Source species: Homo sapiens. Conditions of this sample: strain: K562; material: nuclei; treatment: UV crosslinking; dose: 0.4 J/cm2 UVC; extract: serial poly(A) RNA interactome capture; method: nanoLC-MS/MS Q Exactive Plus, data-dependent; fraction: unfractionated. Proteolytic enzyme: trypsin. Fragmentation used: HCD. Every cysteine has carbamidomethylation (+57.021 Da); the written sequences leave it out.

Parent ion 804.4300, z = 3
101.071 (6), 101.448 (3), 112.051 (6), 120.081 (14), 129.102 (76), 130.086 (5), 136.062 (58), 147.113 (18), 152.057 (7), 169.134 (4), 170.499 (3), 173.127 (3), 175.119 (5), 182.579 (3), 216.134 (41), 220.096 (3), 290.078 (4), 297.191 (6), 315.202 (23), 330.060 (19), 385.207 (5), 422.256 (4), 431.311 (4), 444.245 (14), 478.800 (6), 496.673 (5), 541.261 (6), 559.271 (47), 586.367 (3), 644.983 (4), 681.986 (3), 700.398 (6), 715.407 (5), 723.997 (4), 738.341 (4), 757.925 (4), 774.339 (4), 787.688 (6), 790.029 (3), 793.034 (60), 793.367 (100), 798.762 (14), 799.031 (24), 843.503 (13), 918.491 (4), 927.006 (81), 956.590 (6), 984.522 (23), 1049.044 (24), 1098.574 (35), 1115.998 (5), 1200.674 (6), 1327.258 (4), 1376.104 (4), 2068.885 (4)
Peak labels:
* 175.119 = y(1) +R
* 586.367 = y(5)
* 715.407 = y(6) +E
* 843.503 = y(7) +K
* 422.256 = y(7)^2+
* 956.590 = y(8) +I
* 478.800 = y(8)^2+
* 700.398 = y(12)^2+
* 927.006 = y(16)^2+
* 984.522 = y(17)^2+ +D
* 1049.044 = y(18)^2+ +E
* 1098.574 = y(19)^2+ +V
* 216.134 = b(2) +SK
* 315.202 = b(3) +V
* 444.245 = b(4) +E
* 559.271 = b(5) +D
* 918.491 = y(16)-17^2+
* 297.191 = b(3)-18
* 541.261 = b(5)-18
* 101.071 = immonium Q
Putative peptide: SKVEDPEINSIQDIKEGQLLR 0.99
Error: -0.9 ppm; Intensity explained: 42%; Cleavages seen: 10 of 20; Protein's organism: Homo sapiens; Residues whose order the peaks leave open: S1-K2, P6-N9, S10-D13, G17-L20